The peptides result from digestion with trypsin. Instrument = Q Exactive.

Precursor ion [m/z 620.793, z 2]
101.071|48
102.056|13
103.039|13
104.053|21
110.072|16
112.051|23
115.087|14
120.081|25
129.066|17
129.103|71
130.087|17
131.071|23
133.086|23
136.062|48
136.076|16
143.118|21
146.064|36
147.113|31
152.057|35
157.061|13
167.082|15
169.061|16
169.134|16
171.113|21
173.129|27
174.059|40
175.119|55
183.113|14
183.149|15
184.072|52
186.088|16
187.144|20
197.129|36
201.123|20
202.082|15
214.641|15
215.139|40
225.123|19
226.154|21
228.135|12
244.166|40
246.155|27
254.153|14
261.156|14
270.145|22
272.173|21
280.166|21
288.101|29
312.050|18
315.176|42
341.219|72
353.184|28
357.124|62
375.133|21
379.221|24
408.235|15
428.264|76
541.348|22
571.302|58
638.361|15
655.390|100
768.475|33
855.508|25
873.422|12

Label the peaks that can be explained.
{"y1": 175.119, "y2": 246.155, "b1": 174.059, "b2": 288.101, "b3": 375.133, "y3-98": 315.176, "y4-98": 428.264, "y5-98": 541.348, "y6-98": 655.390, "y7-98": 768.475, "y8-98": 855.508, "b3-18": 357.124, "a1": 146.064, "int. LNI": 341.219, "imm M": 104.053}

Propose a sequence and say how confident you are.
{"(+42.01)-MNSLNIIS(+79.97)AR": "firm"}